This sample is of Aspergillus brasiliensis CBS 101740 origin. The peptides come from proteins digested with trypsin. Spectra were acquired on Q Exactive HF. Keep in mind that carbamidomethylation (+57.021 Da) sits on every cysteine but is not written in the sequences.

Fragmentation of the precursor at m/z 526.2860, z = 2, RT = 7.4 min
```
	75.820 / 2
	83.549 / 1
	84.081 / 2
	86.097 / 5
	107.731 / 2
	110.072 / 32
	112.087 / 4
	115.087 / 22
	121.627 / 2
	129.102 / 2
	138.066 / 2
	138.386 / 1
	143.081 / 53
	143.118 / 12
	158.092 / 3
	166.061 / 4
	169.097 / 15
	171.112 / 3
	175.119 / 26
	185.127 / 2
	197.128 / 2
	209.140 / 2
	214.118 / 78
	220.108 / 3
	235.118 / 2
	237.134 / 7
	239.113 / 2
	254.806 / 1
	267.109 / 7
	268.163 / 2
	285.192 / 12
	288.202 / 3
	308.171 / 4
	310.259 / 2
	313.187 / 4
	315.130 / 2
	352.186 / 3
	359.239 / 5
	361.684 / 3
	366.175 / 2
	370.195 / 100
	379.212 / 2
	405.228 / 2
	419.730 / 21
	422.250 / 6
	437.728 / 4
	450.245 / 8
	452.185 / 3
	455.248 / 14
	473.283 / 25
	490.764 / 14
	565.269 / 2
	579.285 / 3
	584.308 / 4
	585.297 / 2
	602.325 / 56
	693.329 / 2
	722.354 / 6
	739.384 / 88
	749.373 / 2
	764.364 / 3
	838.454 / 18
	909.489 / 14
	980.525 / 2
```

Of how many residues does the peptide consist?
Peptide length = 10 residues.

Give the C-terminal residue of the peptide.
Arginine (R)

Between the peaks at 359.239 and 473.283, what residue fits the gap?
A gap of 114.044 fits asparagine (N), residue mass 114.043.

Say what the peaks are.
- y1 +R, 175.12
- y2 +L, 288.20
- y3 +A, 359.24
- y4 +N, 473.28
- y5 +E, 602.33
- y6 +H, 739.38
- y6(2+), 370.20
- y7 +V, 838.45
- y7(2+), 419.73
- y8 +A, 909.49
- y8(2+), 455.25
- y9 +A, 980.53
- y9(2+), 490.76
- b2 +AA, 143.08
- b3 +A, 214.12
- b4 +V, 313.19
- b5 +H, 450.25
- b6 +E, 579.29
- b7 +N, 693.33
- b8 +A, 764.36
- y1-17, 158.09
- y5-17, 585.30
- y6-17, 722.35
- y6-17(2+), 361.68
- a2, 115.09
- a4, 285.19
- a5, 422.25
- int. AV-28, 143.12
- int. AV, 171.11
- int. AL, 185.13
- int. VH-28, 209.14
- int. VH, 237.13
- int. HE-28, 239.11
- int. HE, 267.11
- int. AVH, 308.17
- int. ENA, 315.13
- int. VHE, 366.18
- int. HENA, 452.19
- imm L/I, 86.10
- imm H, 110.07
- imm R-17, 112.09

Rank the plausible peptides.
AAAVHENALR 99%

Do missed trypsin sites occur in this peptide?
Count: 0.

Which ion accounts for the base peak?
m/z 370.195 is identified as y6(2+), representing the last 6 residues (HENALR), charge 2+.

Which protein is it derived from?
Nephrocystin 3-like N-terminal domain-containing protein (ASPBRDRAFT_211648, A0A1L9U3L0), residues 1927 to 1936.

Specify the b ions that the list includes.
b2, b3, b4, b5, b6, b7 and b8.